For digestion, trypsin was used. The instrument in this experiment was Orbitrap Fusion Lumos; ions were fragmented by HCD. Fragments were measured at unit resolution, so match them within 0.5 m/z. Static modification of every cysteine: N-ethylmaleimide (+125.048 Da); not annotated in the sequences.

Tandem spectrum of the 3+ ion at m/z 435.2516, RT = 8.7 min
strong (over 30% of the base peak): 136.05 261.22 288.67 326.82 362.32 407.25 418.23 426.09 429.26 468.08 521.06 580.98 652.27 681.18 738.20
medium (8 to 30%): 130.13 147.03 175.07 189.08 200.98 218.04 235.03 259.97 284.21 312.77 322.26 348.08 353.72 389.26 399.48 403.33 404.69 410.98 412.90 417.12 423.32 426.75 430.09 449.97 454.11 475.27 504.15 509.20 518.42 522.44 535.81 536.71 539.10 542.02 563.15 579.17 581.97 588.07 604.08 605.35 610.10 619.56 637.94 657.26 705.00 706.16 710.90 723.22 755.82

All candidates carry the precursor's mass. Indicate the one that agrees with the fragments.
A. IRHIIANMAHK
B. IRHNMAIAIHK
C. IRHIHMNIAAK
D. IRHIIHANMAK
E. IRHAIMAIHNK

Final answer: B, IRHNMAIAIHK. For the b and y ions, the match counts are 6 for A, 16 for B, 6 for C, 6 for D and 8 for E.

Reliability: confident, 99%
Assigned peaks: 147.03 = y1; 261.22 = b4++; 284.21 = y2; 326.82 = y6++ or b5++; 362.32 = b6++; 407.25 = b3; 429.26 = precursor-H2O+++; 454.11 = b8++; 468.08 = y4; 504.15 = b4-NH3; 521.06 = b4; 579.17 = b10++; 652.27 = y6 or b5; 723.22 = b6